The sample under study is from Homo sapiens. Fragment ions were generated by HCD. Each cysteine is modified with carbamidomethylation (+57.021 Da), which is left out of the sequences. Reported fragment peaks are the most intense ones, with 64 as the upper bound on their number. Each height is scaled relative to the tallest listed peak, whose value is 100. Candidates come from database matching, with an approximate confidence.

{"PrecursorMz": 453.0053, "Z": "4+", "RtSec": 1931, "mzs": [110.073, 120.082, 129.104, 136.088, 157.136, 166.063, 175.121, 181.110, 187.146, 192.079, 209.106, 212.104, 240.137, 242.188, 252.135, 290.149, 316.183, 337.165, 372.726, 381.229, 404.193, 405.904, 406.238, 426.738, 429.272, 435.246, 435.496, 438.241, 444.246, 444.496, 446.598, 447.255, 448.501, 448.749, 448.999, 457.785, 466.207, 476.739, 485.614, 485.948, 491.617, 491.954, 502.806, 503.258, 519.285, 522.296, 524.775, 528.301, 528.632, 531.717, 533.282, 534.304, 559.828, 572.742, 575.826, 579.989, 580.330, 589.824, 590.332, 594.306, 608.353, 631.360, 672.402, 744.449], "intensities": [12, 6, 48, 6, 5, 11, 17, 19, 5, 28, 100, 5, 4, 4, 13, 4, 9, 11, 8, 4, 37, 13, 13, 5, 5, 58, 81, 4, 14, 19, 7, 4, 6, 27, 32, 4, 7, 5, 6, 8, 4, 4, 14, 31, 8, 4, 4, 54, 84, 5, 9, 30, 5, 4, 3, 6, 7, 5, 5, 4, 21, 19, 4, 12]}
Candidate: AHQEKPNFIIKTPKGT (prob. 90%)
PTMs: none | Mass error: -1.3 ppm | Intensity explained: 51% | Bond coverage: 10 of 15 | Protein: Histidine--tRNA ligase, mitochondrial (HARS2, P49590) | Taxon: Homo sapiens | Order not fixed by the main ion series: K11-T16
Interpreted peaks: 110.07 -> immonium H | 120.08 -> immonium F | 181.11 -> a2 | 209.11 -> b2 | 337.17 -> b3 | 372.73 -> y7^2+ | 405.90 -> y11^3+ | 406.24 -> y11^3+ 13C | 429.27 -> y8^2+ | 435.25 -> y15^4+ | 435.50 -> y15^4+ 13C | 448.50 -> precursor-H2O^4+ | 448.75 -> precursor-NH3^4+ | 449.00 -> precursor-NH3^4+ 13C | 466.21 -> b4 | 476.74 -> b8^2+ | 491.62 -> y13^3+ | 491.95 -> y13^3+ 13C | 502.81 -> y9^2+ | 533.28 -> b9^2+ | 534.30 -> y14^3+ | 559.83 -> y10^2+ | 579.99 -> y15^3+ | 589.82 -> b10^2+ | 594.31 -> b5 | 608.35 -> y11^2+ | 672.40 -> y12^2+ | 744.45 -> y7